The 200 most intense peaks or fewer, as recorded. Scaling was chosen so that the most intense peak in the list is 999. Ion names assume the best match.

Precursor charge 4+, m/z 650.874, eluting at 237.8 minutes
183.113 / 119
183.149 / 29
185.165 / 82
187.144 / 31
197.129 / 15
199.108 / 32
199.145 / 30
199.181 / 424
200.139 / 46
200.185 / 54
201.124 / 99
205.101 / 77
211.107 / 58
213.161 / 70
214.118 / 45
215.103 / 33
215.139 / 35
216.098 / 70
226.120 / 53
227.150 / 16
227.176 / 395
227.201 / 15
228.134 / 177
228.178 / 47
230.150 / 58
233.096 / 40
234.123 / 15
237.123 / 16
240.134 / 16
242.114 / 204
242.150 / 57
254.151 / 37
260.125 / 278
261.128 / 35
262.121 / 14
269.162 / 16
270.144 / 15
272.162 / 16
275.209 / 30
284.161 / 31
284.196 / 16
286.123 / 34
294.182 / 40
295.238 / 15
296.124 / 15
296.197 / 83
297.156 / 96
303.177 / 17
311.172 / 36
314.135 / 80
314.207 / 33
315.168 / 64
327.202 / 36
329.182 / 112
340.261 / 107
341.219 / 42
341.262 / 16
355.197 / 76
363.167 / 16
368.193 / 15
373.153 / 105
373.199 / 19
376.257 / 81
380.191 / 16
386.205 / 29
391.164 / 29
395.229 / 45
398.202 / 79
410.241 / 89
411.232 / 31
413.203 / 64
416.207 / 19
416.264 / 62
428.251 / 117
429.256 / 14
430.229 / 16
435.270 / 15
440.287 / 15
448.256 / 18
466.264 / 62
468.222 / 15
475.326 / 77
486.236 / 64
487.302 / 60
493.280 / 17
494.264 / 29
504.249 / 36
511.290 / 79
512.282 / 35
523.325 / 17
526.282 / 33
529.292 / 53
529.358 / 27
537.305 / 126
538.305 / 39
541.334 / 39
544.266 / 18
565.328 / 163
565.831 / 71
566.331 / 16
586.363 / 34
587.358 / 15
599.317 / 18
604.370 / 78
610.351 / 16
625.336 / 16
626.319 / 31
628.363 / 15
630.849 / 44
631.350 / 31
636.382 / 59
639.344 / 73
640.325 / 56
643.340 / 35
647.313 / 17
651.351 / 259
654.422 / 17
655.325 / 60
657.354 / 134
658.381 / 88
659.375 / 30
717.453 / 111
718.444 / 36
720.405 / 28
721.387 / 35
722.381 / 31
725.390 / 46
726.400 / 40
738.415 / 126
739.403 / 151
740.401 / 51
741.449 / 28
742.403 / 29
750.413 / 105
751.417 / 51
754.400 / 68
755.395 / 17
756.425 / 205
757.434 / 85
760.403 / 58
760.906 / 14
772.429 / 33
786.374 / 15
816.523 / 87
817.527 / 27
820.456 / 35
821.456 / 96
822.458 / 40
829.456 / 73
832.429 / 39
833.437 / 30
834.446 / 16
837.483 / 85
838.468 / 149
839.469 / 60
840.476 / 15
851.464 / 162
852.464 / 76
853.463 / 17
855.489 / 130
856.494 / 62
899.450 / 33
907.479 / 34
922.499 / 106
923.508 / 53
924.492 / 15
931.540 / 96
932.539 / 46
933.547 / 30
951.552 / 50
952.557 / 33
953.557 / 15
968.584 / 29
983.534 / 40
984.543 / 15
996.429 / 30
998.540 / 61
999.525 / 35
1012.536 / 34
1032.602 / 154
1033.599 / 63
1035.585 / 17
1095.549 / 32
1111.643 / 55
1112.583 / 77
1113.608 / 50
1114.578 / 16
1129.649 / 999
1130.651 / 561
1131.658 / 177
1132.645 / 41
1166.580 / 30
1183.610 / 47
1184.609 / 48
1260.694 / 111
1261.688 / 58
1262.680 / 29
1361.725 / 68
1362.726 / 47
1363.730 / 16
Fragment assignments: y2 = 275.209, y3 = 376.257, y4 = 475.326, y5 = 604.370, y6 = 717.453, y7 = 816.523, y8 = 931.540, y9 = 1032.602, y10 = 1129.649, y10(2+) = 565.328, y11 = 1260.694, y11(2+) = 630.849, y12 = 1361.725, y14(2+) = 760.403, b2 = 228.134, b3 = 329.182, b4 = 416.207, b5 = 529.292, b6 = 657.354, b7 = 756.425, b8 = 855.489, b9 = 968.584, y5-18 = 586.363, y10-18 = 1111.643, b2-17 = 211.107, b3-18 = 311.172, b4-18 = 398.202, b5-18 = 511.290, b5-17 = 512.282, b6-18 = 639.344, b6-17 = 640.325, b7-18 = 738.415, b7-17 = 739.403, b8-18 = 837.483, b8-17 = 838.468, b9-17 = 951.552, a2 = 200.139, int SI-18 = 183.113, int VL-28 = 185.165, int PT = 199.108, int VV = 199.145, int LL-28 = 199.181, int SI = 201.124, int TM-28 = 205.101, int VL = 213.161, int DV = 215.103, int NT = 216.098, int LL = 227.176, int TK = 230.150, int TM = 233.096, int SAT-18 = 242.114, int IQ = 242.150, int LSA-18 = 254.151, int SAT = 260.125, int LSA = 272.162, int PTD-18 = 296.124, int LLS-18 = 296.197, int PTD = 314.135, int LLS = 314.207, int QVV = 327.202, int IQV = 341.219, int SATM = 391.164, int PTDV = 413.203, int SIQV = 428.251, int TSIQ = 430.229, int IQVV = 440.287, int LL-28 isotope = 200.185, int LL isotope = 228.178, int SAT isotope = 261.128, int SIQV isotope = 429.256, y10(2+) isotope = 565.831, y10(2+) 2nd isotope = 566.331, y11(2+) isotope = 631.350, b7-17 isotope = 740.401, b7 isotope = 757.434, y14(2+) isotope = 760.906, y7 isotope = 817.527, b8-17 isotope = 839.469, b8-17 2nd isotope = 840.476, b8 isotope = 856.494, y8 isotope = 932.539, y8 2nd isotope = 933.547, b9-17 isotope = 952.557, b9-17 2nd isotope = 953.557, y9 isotope = 1033.599, y10 isotope = 1130.651, y10 2nd isotope = 1131.658, y11 isotope = 1261.688, y12 isotope = 1362.726, y12 2nd isotope = 1363.730
Top hit: LNTSIQVVLLSATMPTDVLEVTKK
P(correct): 0.99
Competing matches: none
Elemental formula: C115H202N28O37S | Explained intensity: 65% | Cleavages seen: 20 of 23 | Source protein: Eukaryotic initiation factor 4A-II (EIF4A2, Q14240) | Residues: 204-227 | Order not fixed by the main ion series: L1-N2, S11-A12

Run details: The specimen is from Homo sapiens. Recorded for this sample: material: cell line; strain: HEYA8. Protease: trypsin. How were the ions fragmented? By HCD.